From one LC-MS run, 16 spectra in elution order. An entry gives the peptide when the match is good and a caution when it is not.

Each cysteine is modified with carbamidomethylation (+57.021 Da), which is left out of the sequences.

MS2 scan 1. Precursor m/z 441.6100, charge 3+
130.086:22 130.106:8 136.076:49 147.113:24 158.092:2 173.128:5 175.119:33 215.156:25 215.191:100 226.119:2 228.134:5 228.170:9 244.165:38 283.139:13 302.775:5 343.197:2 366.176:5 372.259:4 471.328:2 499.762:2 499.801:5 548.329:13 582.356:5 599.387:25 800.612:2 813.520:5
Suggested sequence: VKPGQTLQVKPK
Reliability: 0.99
Lower-ranked matches: none found
Annotation: y1-NH3 = 130.086, y1 = 147.113, b2 = 228.170, y2 = 244.165, int PGQ = 283.139, int QTL = 343.197, y3 = 372.259, y4 = 471.328, y9++ = 499.801, y10++ = 548.329, y5-NH3 = 582.356, y5 = 599.387, y7 = 813.520

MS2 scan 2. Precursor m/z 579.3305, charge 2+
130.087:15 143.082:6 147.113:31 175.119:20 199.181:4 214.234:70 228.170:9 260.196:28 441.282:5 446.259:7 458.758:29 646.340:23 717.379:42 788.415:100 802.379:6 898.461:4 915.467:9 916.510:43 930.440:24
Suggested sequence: AAVKAAAEGELK
Reliability: 0.99
Lower-ranked matches: none found
Annotation: y1-NH3 = 130.087, b2 = 143.082, y1 = 147.113, int VK = 228.170, y2 = 260.196, b5 = 441.282, y4 = 446.259, y9++ = 458.758, y6 = 646.340, y7 = 717.379, y8 = 788.415, b10 = 898.461, y9 = 916.510

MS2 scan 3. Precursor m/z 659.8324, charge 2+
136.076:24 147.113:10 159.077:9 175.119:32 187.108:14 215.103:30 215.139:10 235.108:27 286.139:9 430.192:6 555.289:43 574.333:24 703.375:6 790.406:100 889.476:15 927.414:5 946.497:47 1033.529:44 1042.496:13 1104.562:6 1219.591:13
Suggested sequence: VDASGVSEAQISR
Reliability: 0.99
Lower-ranked matches: none found
Annotation: int AS = 159.077, y1 = 175.119, a2 = 187.108, b2 = 215.103, b3 = 286.139, b5 = 430.192, y5 = 574.333, y6 = 703.375, y7 = 790.406, y8 = 889.476, b10-NH3 = 927.414, y9 = 946.497, y10 = 1033.529, y11 = 1104.562, y12 = 1219.591

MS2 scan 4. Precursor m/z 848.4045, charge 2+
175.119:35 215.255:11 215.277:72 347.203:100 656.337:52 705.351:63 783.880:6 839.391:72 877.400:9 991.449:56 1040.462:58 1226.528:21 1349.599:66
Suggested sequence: EALRADYGDATADATR
Reliability: 0.90
Lower-ranked matches: none found
Annotation: y1 = 175.119, y3 = 347.203, b6 = 656.337, y7 = 705.351, y15++ = 783.880, prec-H2O++ = 839.391, y9 = 877.400, b9 = 991.449, y10 = 1040.462, y12 = 1226.528, b13 = 1349.599

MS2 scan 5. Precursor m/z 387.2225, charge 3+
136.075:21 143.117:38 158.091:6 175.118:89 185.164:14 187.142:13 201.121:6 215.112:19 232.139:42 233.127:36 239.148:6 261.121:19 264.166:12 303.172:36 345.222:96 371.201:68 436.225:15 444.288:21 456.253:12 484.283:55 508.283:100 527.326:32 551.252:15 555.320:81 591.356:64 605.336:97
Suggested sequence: VRDLAPYIGR
Reliability: 0.90
Lower-ranked matches: none found
Annotation: Imm-Y = 136.075, y1-NH3 = 158.091, y1 = 175.118, y2-NH3 = 215.112, y2 = 232.139, int PY-CO = 233.127, b2-NH3 = 239.148, int PY = 261.121, y5++ = 303.172, y3 = 345.222, b3 = 371.201, b8-NH3++ = 456.253, b4 = 484.283, y4 = 508.283, a5 = 527.326, b5 = 555.320, y5 = 605.336

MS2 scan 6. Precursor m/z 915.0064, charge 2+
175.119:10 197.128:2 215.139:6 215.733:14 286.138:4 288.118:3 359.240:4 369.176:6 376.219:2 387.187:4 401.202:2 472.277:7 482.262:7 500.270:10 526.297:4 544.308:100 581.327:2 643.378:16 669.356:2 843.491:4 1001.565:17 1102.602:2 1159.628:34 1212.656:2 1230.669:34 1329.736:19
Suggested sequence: LTEGVVAGTGTTVVPAGTAK
Reliability: 0.99
Lower-ranked matches: none found
Annotation: b2-H2O = 197.128, b2 = 215.139, int EGV = 286.138, int TEG = 288.118, y4 = 376.219, int TEGV = 387.187, b4 = 401.202, a5 = 472.277, b5-H2O = 482.262, b5 = 500.270, y6-H2O = 526.297, y6 = 544.308, b6-H2O = 581.327, y7 = 643.378, y9 = 843.491, y11 = 1001.565, y12 = 1102.602, y13 = 1159.628, y14-H2O = 1212.656, y14 = 1230.669, y15 = 1329.736

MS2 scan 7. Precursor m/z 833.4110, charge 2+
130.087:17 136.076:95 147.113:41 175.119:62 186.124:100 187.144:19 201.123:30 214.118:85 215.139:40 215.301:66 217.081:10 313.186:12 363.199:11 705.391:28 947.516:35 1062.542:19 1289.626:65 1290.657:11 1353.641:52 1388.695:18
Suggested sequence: NVVGSM(+15.99)DLEQTLTSR
Reliability: 0.99
Lower-ranked matches: none found
Annotation: y1 = 175.119, a2 = 186.124, int TL-CO = 187.144, b2 = 214.118, int TL = 215.139, b3 = 313.186, y3 = 363.199, y6 = 705.391, y8 = 947.516, y9 = 1062.542, y12-CH4SO = 1289.626, y12 = 1353.641, y13-CH4SO = 1388.695

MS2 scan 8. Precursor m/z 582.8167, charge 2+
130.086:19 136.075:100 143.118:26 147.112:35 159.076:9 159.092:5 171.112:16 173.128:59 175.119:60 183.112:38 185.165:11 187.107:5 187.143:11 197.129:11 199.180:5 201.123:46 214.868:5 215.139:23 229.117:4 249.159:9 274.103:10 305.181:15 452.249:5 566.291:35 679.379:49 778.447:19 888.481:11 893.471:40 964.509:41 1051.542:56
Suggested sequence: LSADVINFSAK
Reliability: 0.99
Lower-ranked matches: none found
Annotation: y1-NH3 = 130.086, y1 = 147.112, int SA = 159.076, a2 = 173.128, b2-H2O = 183.112, b2 = 201.123, int SAD = 274.103, y3 = 305.181, y4 = 452.249, y5 = 566.291, y6 = 679.379, y7 = 778.447, y8 = 893.471, y9 = 964.509, y10 = 1051.542

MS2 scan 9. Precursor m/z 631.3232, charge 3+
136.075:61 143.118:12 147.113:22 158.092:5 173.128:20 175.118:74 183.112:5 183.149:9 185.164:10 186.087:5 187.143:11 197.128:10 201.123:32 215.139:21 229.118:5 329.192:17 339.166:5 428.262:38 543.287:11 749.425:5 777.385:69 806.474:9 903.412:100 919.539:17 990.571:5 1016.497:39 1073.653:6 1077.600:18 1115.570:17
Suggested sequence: RTNESLSDLVFSDVPGR
Reliability: 0.90
Lower-ranked matches: none found
Annotation: y1-NH3 = 158.092, int SL-CO = 173.128, y1 = 175.118, int SL-H2O = 183.112, int VP = 197.128, int SL = 201.123, int DL = 229.118, y3 = 329.192, y4 = 428.262, y5 = 543.287, y7 = 777.385, b8 = 903.412, b9 = 1016.497, b10 = 1115.570

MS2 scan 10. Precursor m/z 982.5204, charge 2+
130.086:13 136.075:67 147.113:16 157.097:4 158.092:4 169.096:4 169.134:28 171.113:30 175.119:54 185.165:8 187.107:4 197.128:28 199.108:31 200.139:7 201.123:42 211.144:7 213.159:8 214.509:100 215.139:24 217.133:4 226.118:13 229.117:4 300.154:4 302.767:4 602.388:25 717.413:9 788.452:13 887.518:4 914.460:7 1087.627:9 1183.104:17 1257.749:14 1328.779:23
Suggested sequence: TM(+15.99)GCGIAGLSIVADSLAAIK
Reliability: 0.90
Lower-ranked matches: none found
Annotation: y1-NH3 = 130.086, y1 = 147.113, y6 = 602.388, y7 = 717.413, y8 = 788.452, y9 = 887.518, y11 = 1087.627, y13 = 1257.749, y14 = 1328.779

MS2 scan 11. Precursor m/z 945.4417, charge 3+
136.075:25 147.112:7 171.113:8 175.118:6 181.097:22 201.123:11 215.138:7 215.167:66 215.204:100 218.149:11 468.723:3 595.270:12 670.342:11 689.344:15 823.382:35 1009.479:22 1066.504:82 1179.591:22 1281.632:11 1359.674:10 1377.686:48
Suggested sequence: AAEGTAM(+15.99)ELFDSAFPTLGSVDIFDDAK
Reliability: 0.90
Lower-ranked matches: none found
Annotation: y1 = 147.112, int LG = 171.113, y2-NH3 = 201.123, int TL = 215.138, y2 = 218.149, y5 = 595.270, y13++ = 689.344, y7 = 823.382, y9 = 1009.479, y10 = 1066.504, y11 = 1179.591, y13-H2O = 1359.674, y13 = 1377.686

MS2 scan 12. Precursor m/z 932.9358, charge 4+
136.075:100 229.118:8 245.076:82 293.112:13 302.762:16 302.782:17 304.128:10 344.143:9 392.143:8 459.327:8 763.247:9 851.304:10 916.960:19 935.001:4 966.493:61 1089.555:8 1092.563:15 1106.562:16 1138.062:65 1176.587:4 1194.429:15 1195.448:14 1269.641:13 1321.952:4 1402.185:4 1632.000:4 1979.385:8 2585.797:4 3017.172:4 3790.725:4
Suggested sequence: EGYEQDEVDEFLDEVVEAM(+15.99)RQLEAENADLKAK
Reliability: 0.60
Lower-ranked matches: none found
Annotation: Imm-Y = 136.075, int EV = 229.118, int DE = 245.076, int YE = 293.112, int DEV = 344.143, int DEF = 392.143, y4 = 459.327, b7 = 851.304, y16++ = 916.960, y17++ = 966.493, y20++ = 1138.062, b10 = 1194.429

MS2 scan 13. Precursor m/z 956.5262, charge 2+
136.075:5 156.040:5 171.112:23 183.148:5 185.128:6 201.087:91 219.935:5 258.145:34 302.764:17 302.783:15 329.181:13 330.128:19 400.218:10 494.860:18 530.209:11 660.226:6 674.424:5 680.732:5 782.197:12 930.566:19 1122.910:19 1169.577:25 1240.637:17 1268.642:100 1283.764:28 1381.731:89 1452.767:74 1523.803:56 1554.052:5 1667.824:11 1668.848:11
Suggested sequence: AEEAEVAALREVLAASGLL
Reliability: 0.99
Lower-ranked matches: none found
Annotation: int VA = 171.112, int AL = 185.128, b2 = 201.087, int SGL = 258.145, int ASGL = 329.181, b3 = 330.128, b5 = 530.209, b11 = 1169.577, b12 = 1268.642, y13 = 1283.764, b13 = 1381.731, b14 = 1452.767, b15 = 1523.803

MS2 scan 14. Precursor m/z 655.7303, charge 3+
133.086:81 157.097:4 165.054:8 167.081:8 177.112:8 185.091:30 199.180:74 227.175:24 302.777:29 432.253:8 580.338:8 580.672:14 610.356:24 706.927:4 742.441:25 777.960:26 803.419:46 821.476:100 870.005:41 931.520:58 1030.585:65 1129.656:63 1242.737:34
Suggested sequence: LLPSAAGLLVVKEIESLGR
Reliability: 0.99
Lower-ranked matches: none found
Annotation: int PS-CO = 157.097, int PS-H2O = 167.081, int PS = 185.091, a2 = 199.180, b2 = 227.175, y4 = 432.253, y17+++ = 580.338, y17+++ iso1 = 580.672, b7 = 610.356, y13++ = 706.927, y14++ = 742.441, y15++ = 777.960, y7 = 803.419, y16++ = 821.476, y17++ = 870.005, y8 = 931.520, y9 = 1030.585, y10 = 1129.656, y11 = 1242.737

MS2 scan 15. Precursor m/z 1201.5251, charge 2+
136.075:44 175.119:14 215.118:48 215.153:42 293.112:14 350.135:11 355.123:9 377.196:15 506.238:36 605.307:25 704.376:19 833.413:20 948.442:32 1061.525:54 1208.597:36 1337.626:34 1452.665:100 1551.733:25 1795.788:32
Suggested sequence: EGYEQDEVDEFLDEVVEAMR
Reliability: 0.99
Lower-ranked matches: none found
Annotation: Imm-Y = 136.075, y1 = 175.119, int YE = 293.112, b3 = 350.135, y3 = 377.196, y4 = 506.238, y5 = 605.307, y6 = 704.376, y7 = 833.413, y8 = 948.442, y9 = 1061.525, y10 = 1208.597, y11 = 1337.626, y12 = 1452.665, y13 = 1551.733, y15 = 1795.788

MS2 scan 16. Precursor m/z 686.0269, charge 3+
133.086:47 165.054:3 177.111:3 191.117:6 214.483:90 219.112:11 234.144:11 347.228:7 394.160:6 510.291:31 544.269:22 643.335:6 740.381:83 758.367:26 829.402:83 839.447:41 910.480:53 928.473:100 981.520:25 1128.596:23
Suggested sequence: KDSAAAVDAVFAAVTEYLSK
Reliability: 0.99
Lower-ranked matches: none found
Annotation: int FA-CO = 191.117, int FA = 219.112, y2 = 234.144, y3 = 347.228, int TEY = 394.160, y4 = 510.291, b6 = 544.269, b7 = 643.335, y6 = 740.381, b8 = 758.367, b9 = 829.402, y7 = 839.447, y8 = 910.480, b10 = 928.473, y9 = 981.520, y10 = 1128.596

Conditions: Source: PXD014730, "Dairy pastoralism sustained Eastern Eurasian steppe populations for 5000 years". Recorded for this sample: organism: Homo sapiens (ancient); material: dental calculus; extract: demineralized, SP3 protein extraction. Digestion: trypsin. Instrument: Q Exactive.